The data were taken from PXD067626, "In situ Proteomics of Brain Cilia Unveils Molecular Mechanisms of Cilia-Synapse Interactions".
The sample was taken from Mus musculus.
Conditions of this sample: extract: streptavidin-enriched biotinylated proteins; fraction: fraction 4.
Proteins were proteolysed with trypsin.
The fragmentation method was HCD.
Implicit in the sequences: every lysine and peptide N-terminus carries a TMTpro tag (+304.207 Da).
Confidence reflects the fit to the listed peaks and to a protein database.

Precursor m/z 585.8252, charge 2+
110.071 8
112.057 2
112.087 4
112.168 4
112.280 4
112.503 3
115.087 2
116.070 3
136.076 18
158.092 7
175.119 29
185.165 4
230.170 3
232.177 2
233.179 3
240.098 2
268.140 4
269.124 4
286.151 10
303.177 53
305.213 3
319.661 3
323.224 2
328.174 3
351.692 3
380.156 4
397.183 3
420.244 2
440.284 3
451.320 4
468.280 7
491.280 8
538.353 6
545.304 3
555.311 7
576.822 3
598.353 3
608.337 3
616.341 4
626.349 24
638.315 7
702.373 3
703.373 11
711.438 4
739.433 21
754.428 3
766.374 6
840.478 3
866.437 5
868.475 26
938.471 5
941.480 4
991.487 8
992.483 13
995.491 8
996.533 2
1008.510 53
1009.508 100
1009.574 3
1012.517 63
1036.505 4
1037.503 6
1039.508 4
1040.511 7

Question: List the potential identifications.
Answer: YSALEQR [99%]

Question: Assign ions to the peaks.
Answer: 303.177 = y2, 175.119 = y1, 868.475 = b5, 626.349 = b3, 739.433 = b4, 136.076 = imm. Y, 703.373 = y6, 286.151 = y2-NH3, 555.311 = b2, 468.280 = b1, 158.092 = y1-NH3, 616.341 = y5, 112.087 = imm. R-NH3, 711.438 = a4, 840.478 = a5, 576.822 = parent-H2O++, 440.284 = a1, 545.304 = y4, 305.213 = whole tag, 608.337 = b3-H2O, 598.353 = a3, 996.533 = b6

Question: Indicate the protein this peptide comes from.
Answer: Xylulose kinase (Xylb, Q3TNA1), residues 535 to 541.